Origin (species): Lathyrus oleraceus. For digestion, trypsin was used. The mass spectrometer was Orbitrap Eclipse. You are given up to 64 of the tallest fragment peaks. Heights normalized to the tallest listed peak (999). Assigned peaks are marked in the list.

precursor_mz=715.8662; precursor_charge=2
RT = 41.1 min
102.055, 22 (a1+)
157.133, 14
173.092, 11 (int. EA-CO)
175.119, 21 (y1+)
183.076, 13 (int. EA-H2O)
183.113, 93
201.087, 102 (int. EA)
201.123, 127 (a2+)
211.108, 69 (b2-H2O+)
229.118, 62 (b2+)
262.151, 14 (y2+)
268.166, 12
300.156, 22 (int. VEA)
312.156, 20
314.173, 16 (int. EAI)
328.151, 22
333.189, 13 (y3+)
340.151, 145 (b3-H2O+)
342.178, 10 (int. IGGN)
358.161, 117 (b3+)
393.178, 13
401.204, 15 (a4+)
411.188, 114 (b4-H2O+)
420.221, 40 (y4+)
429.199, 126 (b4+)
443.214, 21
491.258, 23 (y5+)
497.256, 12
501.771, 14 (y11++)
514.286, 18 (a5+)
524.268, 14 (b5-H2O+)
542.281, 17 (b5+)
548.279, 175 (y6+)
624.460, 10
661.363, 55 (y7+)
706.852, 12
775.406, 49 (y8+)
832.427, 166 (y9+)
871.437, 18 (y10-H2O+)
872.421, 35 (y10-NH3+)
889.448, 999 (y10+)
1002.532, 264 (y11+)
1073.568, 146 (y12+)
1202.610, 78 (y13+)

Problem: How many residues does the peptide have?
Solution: Peptide length = 15 residues.

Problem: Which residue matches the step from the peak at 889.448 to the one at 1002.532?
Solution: gap=113.084; residue=leucine or isoleucine (L/I); residue mass=113.084

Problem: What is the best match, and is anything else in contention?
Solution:
* EVEAIGGNIGASASR: secure